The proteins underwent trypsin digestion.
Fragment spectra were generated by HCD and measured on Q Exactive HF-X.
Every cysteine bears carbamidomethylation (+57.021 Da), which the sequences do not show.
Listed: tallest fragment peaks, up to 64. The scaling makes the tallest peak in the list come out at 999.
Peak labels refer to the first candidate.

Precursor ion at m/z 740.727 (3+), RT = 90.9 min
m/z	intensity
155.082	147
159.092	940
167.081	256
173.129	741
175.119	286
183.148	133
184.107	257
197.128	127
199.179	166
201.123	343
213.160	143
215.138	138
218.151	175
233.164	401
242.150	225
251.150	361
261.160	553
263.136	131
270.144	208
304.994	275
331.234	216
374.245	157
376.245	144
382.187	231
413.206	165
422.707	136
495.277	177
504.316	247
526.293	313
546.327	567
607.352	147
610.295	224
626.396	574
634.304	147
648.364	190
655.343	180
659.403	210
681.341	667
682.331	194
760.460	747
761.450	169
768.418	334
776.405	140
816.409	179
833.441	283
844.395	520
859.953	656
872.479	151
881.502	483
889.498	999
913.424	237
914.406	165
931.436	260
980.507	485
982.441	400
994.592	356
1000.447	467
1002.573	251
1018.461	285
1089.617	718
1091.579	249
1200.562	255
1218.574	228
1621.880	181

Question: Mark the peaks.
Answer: 218.151: y2+; 331.234: y3+; 546.327: y5+; 659.403: y6+; 760.460: y7+; 889.498: y8+; 1002.573: y9+; 1089.617: y10+; 251.150: b2+; 382.187: b3+; 495.277: b4+; 610.295: b5+; 681.341: b6+; 844.395: b7+; 422.707: b7++; 931.436: b8+; 1018.461: b9+; 1218.574: b11+; 201.123: y2-NH3+; 872.479: y8-NH3+; 913.424: b8-H2O+; 1000.447: b9-H2O+; 1200.562: b11-H2O+; 816.409: a7+; 197.128: int. TL-H2O; 215.138: int. TL; 242.150: int. QL

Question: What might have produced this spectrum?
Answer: LHMLDAYSSISIETLSQLAK
Assignment confidence: almost certain, 99%

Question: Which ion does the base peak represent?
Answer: For m/z 889.498, the assignment is y8+: the last 8 residues (ETLSQLAK), charge 1+.

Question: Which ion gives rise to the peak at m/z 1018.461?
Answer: That peak, m/z 1018.461, is b9+: the first 9 residues (LHMLDAYSS), charge 1+.